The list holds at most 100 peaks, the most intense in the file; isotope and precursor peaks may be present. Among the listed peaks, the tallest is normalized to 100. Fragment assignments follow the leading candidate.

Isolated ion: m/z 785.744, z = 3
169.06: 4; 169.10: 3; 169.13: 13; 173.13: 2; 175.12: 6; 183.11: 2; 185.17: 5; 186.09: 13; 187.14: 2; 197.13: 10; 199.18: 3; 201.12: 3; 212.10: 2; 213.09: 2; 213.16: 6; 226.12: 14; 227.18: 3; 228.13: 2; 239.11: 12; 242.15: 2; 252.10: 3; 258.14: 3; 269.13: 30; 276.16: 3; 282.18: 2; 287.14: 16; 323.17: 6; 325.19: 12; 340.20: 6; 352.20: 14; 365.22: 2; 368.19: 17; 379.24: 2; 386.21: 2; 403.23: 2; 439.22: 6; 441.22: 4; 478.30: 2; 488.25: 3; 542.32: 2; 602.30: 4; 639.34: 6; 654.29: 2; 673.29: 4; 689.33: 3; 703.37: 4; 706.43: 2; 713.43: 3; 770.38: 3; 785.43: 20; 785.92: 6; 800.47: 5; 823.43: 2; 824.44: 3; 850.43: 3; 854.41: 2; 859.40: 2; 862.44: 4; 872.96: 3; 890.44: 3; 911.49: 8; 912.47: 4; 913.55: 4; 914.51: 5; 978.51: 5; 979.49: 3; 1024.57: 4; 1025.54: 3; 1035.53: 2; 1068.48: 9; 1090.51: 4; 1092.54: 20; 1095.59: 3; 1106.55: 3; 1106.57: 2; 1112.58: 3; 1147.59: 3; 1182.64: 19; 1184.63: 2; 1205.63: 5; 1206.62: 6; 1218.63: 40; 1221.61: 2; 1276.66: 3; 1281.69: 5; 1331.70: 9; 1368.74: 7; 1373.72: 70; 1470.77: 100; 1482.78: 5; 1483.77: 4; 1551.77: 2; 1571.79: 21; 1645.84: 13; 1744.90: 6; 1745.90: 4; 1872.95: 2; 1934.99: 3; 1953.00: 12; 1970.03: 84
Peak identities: 169.06 [b2-NH3], 186.09 [b2], 258.14 [y2-H2O], 269.13 [b3-H2O], 276.16 [y2], 287.14 [b3], 325.19 [VPQ internal], 368.19 [b4-H2O], 386.21 [b4], 439.22 [y3], 488.25 [PQVY internal], 639.34 [y5], 689.33 [PQVYNS internal], 823.43 [y14(2+)], 850.43 [b16-NH3(2+)], 872.96 [y15(2+)], 911.49 [y7], 1024.57 [y8], 1095.59 [y9], 1182.64 [y10], 1281.69 [y11], 1368.74 [y12], 1482.78 [y13], 1645.84 [y14], 1744.90 [y15], 1745.90 [y15+i], 1872.95 [y16], 1953.00 [y17-NH3], 1970.03 [y17]
Peptide matches:
#1 GQTVPQVYNSVSALSK(+57.02)SIYEK | 0.75
Observed mass: 2354.210 Da

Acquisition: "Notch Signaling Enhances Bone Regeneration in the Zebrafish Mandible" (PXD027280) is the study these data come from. Organism of origin: Danio rerio. Sample details: material: regenerating mandible tissue. Proteolytic enzyme: trypsin. Tandem mass spectra were obtained on Q Exactive HF. Note that fragments of known charge are reported as if singly charged.